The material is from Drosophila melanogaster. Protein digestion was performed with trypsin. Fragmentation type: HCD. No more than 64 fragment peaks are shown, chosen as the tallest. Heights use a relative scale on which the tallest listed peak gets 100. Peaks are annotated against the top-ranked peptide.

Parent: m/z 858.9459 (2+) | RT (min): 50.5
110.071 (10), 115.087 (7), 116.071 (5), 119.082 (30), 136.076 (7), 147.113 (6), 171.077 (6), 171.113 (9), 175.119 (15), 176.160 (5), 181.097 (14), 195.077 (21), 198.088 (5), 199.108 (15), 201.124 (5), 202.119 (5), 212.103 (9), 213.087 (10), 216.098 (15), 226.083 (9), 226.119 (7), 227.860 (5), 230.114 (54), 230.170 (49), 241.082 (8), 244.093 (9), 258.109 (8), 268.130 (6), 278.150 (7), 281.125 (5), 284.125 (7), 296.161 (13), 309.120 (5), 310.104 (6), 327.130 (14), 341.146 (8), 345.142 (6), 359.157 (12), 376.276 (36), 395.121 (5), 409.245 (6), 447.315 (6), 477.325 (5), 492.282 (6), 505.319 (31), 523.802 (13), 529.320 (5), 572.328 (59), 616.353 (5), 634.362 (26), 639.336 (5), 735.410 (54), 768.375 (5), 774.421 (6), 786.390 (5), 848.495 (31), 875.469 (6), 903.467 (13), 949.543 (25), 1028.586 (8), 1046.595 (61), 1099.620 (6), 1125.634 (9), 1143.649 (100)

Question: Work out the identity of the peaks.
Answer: y1 +K[TMT6plex] at 376.276; y2 +E at 505.319; y3 +E at 634.362; y4 +T at 735.410; y5 +L at 848.495; y6 +T at 949.543; y7 +P at 1046.595; y7++ at 523.802; y8 +P at 1143.649; y8++ at 572.328; b2 +TQ at 230.114; b3 +E at 359.157; y3-H2O at 616.353; y7-H2O at 1028.586; y8-H2O at 1125.634; b2-H2O at 212.103; b2-NH3 at 213.087; b3-H2O at 341.146; a2 at 202.119; int. TP-CO at 171.113; int. TP-H2O at 181.097; int. NT-H2O at 198.088; int. TP at 199.108; int. NT at 216.098; int. EN-H2O at 226.083; int. EN at 244.093; int. QE at 258.109; int. TPP-H2O at 278.150; int. TPP at 296.161; int. ENT-H2O at 327.130; int. ENT at 345.142; int. PPTL at 409.245; int. PPTLTE at 639.336; whole tag at 230.170

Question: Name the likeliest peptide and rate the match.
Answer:
- TQENTPPTLTEEK[TMT6plex]: very strong, 99%

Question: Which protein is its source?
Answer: Calcium uniporter protein, mitochondrial (MCU, Q8IQ70), residues 348 to 360.

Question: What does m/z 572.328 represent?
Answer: The ion at m/z 572.328 is y8++, corresponding to the last 8 residues (PPTLTEEK), charge 2+.